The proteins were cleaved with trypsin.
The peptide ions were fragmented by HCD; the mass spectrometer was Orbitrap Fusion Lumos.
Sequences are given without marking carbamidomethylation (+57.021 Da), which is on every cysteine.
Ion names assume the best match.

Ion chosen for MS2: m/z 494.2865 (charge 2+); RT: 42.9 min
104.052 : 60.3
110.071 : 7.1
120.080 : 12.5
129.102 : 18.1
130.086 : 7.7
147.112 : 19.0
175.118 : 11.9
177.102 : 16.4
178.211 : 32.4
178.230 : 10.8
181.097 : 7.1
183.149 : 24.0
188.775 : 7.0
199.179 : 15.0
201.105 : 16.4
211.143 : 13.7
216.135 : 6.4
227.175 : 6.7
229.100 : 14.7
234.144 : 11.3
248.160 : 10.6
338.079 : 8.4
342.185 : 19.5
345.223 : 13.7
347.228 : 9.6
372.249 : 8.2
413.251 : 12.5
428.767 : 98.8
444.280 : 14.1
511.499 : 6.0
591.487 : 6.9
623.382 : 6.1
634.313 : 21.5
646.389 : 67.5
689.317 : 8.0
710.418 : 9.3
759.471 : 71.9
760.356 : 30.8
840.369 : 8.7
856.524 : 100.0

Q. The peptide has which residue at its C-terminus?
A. The residue is lysine (K).

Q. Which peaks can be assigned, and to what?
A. 147.112 (y1 +K); 234.144 (y2 +S); 347.228 (y3 +L); 646.389 (y5 +GK[GG]); 759.471 (y6 +L); 856.524 (y7 +P); 428.767 (y7++); 229.100 (b2 +MP); 342.185 (b3 +L); 129.102 (y1-H2O); 130.086 (y1-NH3); 216.135 (y2-H2O); 201.105 (a2); 183.149 (int PL-CO); 211.143 (int PL); 413.251 (int LGK[GG]); 623.382 (int PLGK[GG]L); 710.418 (int PLGK[GG]LS); 104.052 (imm. M)

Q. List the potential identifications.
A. MPLGK[GG]LSK
Est. probability: 0.99

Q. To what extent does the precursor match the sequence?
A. The computed m/z is 494.2864; the error is therefore +0.2 ppm.